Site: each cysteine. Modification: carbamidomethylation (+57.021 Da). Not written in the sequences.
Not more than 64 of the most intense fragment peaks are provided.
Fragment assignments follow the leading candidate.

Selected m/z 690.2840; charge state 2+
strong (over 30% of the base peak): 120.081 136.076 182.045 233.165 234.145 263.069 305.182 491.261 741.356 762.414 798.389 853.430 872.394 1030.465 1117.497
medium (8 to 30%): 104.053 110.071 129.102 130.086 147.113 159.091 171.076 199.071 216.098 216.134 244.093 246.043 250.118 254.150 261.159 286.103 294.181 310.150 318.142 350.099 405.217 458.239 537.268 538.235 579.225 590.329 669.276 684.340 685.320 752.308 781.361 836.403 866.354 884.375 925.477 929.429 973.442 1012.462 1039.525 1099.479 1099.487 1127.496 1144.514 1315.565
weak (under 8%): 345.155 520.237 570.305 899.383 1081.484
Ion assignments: y1 +K (147.11) | y2 +F (294.18) | y4 +NE (537.27) | y5 +F (684.34) | y6 +G (741.36) | y7 +M (872.39) | y8 +T (973.44) | y9 +G (1030.47) | y10 +S (1117.50) | b2 +DM[Oxidation] (263.07) | b3 +S (350.10) | y1-18 (129.10) | y1-17 (130.09) | y3-18 (405.22) | y4-17 (520.24) | y9-18 (1012.46) | y10-18 (1099.49) | b2-64 (199.07) | b3-64 (286.10) | immonium M (104.05) | immonium F (120.08)
Rank 1: DM[Oxidation]SGTMGFNEFK [99%]
Molecular formula: C58H86N14O21S2 | Theoretical neutral mass: 1378.5533 Da | Precursor mass error: +0.1 ppm | Bonds covered: 9 of 11 | Measured neutral mass: 1378.553 Da

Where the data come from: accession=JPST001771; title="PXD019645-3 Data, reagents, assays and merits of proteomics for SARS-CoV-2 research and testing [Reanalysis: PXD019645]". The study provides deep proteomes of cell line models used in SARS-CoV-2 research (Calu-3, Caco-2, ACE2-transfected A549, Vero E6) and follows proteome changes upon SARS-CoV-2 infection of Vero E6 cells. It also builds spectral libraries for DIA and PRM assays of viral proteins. Conditions of this sample: material: cells. Digest: trypsin. Data acquired on Orbitrap Fusion Lumos.